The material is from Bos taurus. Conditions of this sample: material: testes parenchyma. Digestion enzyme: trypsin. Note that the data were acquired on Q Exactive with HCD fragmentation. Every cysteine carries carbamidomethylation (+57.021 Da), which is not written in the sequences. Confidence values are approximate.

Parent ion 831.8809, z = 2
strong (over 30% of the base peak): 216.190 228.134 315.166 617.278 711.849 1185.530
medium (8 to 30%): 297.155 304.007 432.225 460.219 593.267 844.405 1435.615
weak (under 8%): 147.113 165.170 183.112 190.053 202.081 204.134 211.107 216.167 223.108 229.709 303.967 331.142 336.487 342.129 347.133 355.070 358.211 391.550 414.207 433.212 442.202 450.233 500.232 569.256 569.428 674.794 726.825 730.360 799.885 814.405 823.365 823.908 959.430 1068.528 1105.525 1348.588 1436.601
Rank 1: INSYPEDNLPDEEK
Estimated confidence: firm, 99%
Formula: C71H107N17O29; Calculated monoisotopic mass: 1661.7421 Da; Mass error: +3.1 ppm; Explained intensity: 61%; Cleavages seen: 8 of 13; Order not shown by the fragments: I1-N2, P5-E6, P10-E13
Peak annotations:
mz,ion
1185.530,y10
617.278,y5
228.134,b2
315.166,b3
297.155,b3-18
593.267,y10^2
1435.615,y12
460.219,b4-18
844.405,y7
674.794,y11^2
1348.588,y11
959.430,y8
823.365,prec-17^2
211.107,b2-17
730.360,y6
202.081,int NS
147.113,y1
569.256,int PEDNL
342.129,int PED